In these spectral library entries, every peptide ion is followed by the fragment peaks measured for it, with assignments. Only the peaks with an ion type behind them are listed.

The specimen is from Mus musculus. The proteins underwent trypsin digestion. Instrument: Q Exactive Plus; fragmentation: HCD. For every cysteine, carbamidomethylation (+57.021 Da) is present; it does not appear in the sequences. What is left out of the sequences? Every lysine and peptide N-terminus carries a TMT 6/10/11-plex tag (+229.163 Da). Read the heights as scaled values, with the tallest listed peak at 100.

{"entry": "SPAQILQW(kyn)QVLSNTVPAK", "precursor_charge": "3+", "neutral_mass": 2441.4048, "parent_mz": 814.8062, "ions": {"101.071": [4, "Imm-Q"], "183.112": [2, "int LS-18"], "201.122": [3, "int LS"], "216.097": [4, "int NT"], "230.169": [20, "whole tag"], "242.148": [8, "int QI"], "272.684": [3, "y3^2"], "285.118": [6, "int SNT-18"], "297.155": [4, "int PAQ"], "303.128": [4, "int SNT"], "317.200": [12, "b1"], "319.139": [12, "int QW(kyn)"], "376.274": [28, "y1"], "410.237": [2, "int PAQI"], "418.205": [2, "int W(kyn)QV"], "447.197": [2, "int QW(kyn)Q"], "447.311": [10, "y2"], "457.294": [2, "a3"], "485.289": [7, "b3"], "544.363": [100, "y3"], "585.354": [4, "a4"], "613.347": [37, "b4"], "643.431": [13, "y4"], "698.434": [5, "a5"], "726.430": [34, "b5"], "744.477": [5, "y5"], "839.514": [25, "b6"], "945.550": [5, "y7"], "967.570": [18, "b7"], "1058.633": [4, "y8"], "1157.642": [4, "b8"], "1285.695": [3, "b9"], "1384.771": [3, "b10"]}}
P(correct): 0.90